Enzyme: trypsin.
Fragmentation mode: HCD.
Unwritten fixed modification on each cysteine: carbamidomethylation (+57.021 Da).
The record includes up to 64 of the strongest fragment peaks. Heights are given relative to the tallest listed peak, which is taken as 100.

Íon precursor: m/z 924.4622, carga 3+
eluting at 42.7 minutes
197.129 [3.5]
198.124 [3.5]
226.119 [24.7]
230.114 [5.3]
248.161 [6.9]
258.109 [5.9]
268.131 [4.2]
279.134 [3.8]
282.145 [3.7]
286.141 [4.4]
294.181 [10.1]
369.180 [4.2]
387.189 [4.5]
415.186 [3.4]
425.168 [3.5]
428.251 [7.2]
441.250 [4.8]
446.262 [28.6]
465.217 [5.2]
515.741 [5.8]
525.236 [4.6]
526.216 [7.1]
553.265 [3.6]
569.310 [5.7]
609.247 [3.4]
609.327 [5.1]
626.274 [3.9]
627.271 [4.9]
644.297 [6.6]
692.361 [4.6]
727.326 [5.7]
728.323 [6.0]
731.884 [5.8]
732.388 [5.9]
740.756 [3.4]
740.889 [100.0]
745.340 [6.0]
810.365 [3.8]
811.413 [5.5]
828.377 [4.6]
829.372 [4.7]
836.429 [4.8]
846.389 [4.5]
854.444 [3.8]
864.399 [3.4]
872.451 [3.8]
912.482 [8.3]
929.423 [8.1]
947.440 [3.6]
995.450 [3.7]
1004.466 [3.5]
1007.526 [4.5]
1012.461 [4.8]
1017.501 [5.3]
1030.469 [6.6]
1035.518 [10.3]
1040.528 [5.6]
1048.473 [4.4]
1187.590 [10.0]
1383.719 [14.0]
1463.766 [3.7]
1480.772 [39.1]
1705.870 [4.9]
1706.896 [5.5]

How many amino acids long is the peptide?
Residues: 25.

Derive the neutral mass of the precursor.
2770.365 Da, the result of (m/z minus 1.00728) times 3.

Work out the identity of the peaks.
248.161 = y2 | 446.262 = y4 | 609.327 = y5 | 811.413 = y7 | 1040.528 = y9 | 1187.590 = y10 | 1383.719 = y12 | 692.361 = y12++ | 1480.772 = y13 | 740.889 = y13++ | 1705.870 = y15 | 258.109 = b2 | 864.399 = b8 | 428.251 = y4-H2O | 731.884 = y13-H2O++ | 745.340 = b7-H2O | 846.389 = b8-H2O | 947.440 = b9-H2O | 1048.473 = b10-H2O | 230.114 = a2 | 197.129 = internal PV | 198.124 = internal PQ-CO | 226.119 = internal PQ | 294.181 = internal PPV | 441.250 = internal PPVF | 569.310 = internal PPVFQ | 732.388 = y13-H2O++ iso1

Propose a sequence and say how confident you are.
QETTTTTTTTPQPPVFQTTTYPTTK
Reliability: secure, 99%
Could also be: nothing close

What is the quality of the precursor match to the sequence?
The theoretical m/z is 924.4589, which gives an error of +3.6 ppm.

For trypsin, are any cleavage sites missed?
Missed cleavages: none.